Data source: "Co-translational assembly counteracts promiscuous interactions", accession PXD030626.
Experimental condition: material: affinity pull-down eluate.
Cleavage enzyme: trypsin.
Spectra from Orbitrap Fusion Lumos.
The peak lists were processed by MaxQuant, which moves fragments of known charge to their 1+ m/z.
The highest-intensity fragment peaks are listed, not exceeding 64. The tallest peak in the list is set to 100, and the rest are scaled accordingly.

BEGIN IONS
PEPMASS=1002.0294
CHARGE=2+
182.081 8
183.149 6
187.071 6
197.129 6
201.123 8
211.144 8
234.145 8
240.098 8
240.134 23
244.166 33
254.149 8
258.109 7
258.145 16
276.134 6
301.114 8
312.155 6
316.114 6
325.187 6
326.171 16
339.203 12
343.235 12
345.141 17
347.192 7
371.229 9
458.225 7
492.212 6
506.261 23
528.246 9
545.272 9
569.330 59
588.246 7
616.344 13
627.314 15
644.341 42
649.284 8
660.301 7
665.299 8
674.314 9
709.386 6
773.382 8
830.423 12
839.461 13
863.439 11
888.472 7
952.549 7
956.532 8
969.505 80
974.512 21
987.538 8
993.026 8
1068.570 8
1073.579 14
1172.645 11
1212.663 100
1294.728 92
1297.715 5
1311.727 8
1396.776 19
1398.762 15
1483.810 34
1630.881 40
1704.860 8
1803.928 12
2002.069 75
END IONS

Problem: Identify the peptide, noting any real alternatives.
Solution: LSEQFSVPYLGNVPIDPK (prob. 0.99)

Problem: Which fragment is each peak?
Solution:
b2	201.123
y2	244.166
b3-H2O	312.155
internal-PID	326.171
internal-SEQ	345.141
b4	458.225
internal-SEQF	492.212
internal-PYLGN	545.272
y5	569.330
internal-PYLGNV	644.341
b6-H2O	674.314
b7-H2O	773.382
y8	839.461
y9	952.549
precursor-H2O²⁺	993.026
y11	1212.663
y12	1311.727
y13	1398.762

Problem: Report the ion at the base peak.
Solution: Assignment for m/z 1212.663: y11, i.e. the last 11 residues (PYLGNVPIDPK), charge 1+.